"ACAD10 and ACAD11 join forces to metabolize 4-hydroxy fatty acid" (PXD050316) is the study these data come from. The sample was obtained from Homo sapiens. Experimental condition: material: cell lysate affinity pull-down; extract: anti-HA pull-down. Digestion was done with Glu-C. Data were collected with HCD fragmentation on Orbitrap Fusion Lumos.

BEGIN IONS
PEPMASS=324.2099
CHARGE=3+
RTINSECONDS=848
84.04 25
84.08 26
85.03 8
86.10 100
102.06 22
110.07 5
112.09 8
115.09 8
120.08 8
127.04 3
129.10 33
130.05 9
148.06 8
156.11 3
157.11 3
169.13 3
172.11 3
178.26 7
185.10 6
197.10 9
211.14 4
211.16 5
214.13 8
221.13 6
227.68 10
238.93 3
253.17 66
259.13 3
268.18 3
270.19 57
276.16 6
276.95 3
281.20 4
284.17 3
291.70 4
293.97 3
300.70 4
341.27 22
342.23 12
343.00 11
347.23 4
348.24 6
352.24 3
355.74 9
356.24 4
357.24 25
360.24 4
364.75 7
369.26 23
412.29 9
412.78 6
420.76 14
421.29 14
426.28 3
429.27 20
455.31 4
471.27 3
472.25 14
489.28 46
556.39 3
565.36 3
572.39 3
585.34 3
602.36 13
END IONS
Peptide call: IRVLGRKE (0.99)
PTMs: none | Chemical formula: C42H79N15O11 | Calculated mass: 969.6083 Da | Precursor error: -0.5 ppm | Matched intensity: 69% | Backbone bonds with an ion: 6 of 7 | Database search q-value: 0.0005 | Protein: pre-rRNA 2'-O-ribose RNA methyltransferase FTSJ3 (FTSJ3, Q8IY81) | Position in protein: 297-304 | Species: Homo sapiens | Measured neutral mass: 969.608 Da
Ion assignments:
immonium E-H2O	84.04
immonium K-NH3	84.08
immonium L/I	86.10
immonium E	102.06
immonium R-NH3	112.09
y1-H2O	130.05
y1	148.06
internal GR	214.13
b2-NH3	253.17
y2-NH3	259.13
b2	270.19
y2	276.16
a3	341.27
internal GRK	342.23
b6²⁺	348.24
b3-NH3	352.24
b3	369.26
b7²⁺	412.29
y7-NH3²⁺	420.76
internal RVLG	426.28
y7²⁺	429.27
internal LGRK	455.31
y4-H2O	471.27
y4-NH3	472.25
y4	489.28
y5-NH3	585.34
y5	602.36